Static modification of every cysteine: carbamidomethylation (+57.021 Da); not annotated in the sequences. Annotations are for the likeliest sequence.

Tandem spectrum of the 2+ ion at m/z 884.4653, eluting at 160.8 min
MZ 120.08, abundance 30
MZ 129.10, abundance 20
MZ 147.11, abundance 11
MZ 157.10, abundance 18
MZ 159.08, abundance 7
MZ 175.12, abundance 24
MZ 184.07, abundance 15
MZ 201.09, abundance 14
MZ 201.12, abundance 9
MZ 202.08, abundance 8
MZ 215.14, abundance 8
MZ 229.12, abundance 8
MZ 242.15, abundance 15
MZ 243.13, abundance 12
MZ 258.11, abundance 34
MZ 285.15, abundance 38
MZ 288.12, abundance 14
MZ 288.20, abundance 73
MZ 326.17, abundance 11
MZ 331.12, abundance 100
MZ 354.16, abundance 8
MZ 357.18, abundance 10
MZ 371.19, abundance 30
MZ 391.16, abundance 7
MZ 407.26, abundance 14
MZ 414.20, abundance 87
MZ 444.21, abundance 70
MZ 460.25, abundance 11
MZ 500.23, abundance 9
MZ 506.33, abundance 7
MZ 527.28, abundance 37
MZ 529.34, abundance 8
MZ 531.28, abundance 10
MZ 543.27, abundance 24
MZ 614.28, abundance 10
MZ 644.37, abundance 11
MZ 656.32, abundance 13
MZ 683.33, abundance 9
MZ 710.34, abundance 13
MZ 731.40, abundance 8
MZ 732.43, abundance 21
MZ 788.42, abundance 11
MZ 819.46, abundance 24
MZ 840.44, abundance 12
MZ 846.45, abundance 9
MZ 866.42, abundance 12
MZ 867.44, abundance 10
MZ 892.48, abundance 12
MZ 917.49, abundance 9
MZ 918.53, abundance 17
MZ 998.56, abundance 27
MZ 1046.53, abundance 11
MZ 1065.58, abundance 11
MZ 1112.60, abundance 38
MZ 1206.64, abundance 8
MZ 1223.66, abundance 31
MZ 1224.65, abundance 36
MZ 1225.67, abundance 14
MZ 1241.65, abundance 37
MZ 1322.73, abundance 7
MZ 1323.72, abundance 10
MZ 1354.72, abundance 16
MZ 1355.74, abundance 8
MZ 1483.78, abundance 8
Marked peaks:
m/z 175.12: y1 +R
m/z 288.20: y2 +L
m/z 460.25: y4 +GD
m/z 531.28: y5 +A
m/z 644.37: y6 +L
m/z 731.40: y7 +S
m/z 788.42: y8 +G
m/z 998.56: y10 +LP
m/z 1112.60: y11 +N
m/z 1241.65: y12 +E
m/z 1354.72: y13 +L
m/z 1483.78: y14 +E
m/z 157.10: b1 +[Carbamyl]-I
m/z 285.15: b2 +Q
m/z 414.20: b3 +E
m/z 527.28: b4 +L
m/z 656.32: b5 +E
m/z 866.42: b7-NH3
m/z 129.10: a1
m/z 242.15: LAG internal
m/z 357.18: LEN internal
m/z 371.19: QEL internal
m/z 500.23: QELE internal
What it could be:
1. [Carbamyl]-IQELENLPGSLAGDLR | 99%
Modified residues: carbamylation on the N-terminus
Molecular formula: C75H126N22O27
Mass error: -0.1 ppm
Bonds covered: 13 of 15
Protein: SWI/SNF-related matrix-associated actin-dependent regulator of chromatin subfamily A member 4 (SMARCA4, P51532)
Stretches of unproven order: L7-P8, G13-D14

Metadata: Sample species: Homo sapiens. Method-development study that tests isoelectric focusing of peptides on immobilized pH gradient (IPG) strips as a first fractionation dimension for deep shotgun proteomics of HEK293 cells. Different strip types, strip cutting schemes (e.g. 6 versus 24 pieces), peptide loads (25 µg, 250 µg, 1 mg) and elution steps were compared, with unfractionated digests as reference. The sample: run type: fraction series; strain: HEK293; material: cells; dose: 1 mg peptide; fraction: 01. Digestion: trypsin. The peptide ions were fragmented by HCD.